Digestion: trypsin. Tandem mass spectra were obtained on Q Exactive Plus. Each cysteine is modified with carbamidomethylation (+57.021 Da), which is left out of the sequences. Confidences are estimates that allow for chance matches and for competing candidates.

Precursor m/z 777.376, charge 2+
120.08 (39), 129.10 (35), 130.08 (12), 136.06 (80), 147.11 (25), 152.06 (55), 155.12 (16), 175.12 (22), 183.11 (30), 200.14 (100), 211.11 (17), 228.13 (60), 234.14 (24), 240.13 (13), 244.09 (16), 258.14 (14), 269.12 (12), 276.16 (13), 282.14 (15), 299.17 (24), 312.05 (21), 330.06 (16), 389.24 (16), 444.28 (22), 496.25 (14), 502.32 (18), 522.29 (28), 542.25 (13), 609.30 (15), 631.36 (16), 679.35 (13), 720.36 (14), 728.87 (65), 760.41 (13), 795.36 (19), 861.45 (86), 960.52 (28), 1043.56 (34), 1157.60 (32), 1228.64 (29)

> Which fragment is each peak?
129.10: y1-H2O, 147.11: y1, 200.14: a2, 228.13: b2, 258.14: y2-H2O, 276.16: y2, 282.14: b3-NH3, 299.17: b3, 389.24: y3, 496.25: b5-H3PO4, 502.32: y4, 522.29: y9-H3PO4 2+, 631.36: y5, 720.36: y12 2+, 760.41: y6, 861.45: y7, 960.52: y8, 1043.56: y9-H3PO4, 1157.60: y10-H3PO4, 1228.64: y11-H3PO4

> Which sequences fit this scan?
NLANT(+79.97)VTEEILEK, 99%

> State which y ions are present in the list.
y1, y2, y3, y4, y5, y6, y7, y8 and y12.

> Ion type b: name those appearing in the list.
b2 and b3.